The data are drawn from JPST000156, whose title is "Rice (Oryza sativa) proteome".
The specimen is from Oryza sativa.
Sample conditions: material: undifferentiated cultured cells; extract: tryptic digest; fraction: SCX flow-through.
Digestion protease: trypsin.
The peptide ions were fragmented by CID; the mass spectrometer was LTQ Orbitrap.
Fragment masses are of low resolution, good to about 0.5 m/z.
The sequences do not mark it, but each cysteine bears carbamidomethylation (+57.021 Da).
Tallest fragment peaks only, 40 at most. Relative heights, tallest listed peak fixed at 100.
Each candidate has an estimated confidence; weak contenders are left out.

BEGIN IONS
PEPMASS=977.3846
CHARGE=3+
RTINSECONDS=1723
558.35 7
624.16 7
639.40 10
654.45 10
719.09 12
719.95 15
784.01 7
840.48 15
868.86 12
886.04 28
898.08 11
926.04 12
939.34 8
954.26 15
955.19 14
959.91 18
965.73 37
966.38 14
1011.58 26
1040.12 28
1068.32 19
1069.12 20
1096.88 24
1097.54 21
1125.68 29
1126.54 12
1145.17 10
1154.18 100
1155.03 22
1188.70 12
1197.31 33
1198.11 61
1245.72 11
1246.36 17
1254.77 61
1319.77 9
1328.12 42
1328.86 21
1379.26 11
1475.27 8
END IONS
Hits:
1. DCFNSGGGGGGGGGGGGGGACYNCGETGHLAR - secure, 99%
Modified residues: only the fixed ones; Calculated mass: 2929.1311 Da; Error: +0.3 ppm; Matched intensity: 65%; Taxon: Oryza sativa; Order not fixed by the main ion series: G16-C21, Y22-N23, C24-E26, T27-R32
Assigned peaks:
mz,ion
624.16,b5
639.40,y11 2+
654.45,y6
840.48,y8 or y16 2+
868.86,y17 2+
886.04,y30 3+
926.04,y19 2+
939.34,y31 3+
954.26,y20 2+
965.73,b23 2+
966.38,b11
1011.58,y22 2+
1040.12,y23 2+
1068.32,y24 2+
1096.88,y25 2+
1125.68,y26 2+
1145.17,y27-H2O 2+
1154.18,y27 2+
1197.31,y28 2+
1245.72,y29-H2O 2+
1254.77,y29 2+
1328.12,y30 2+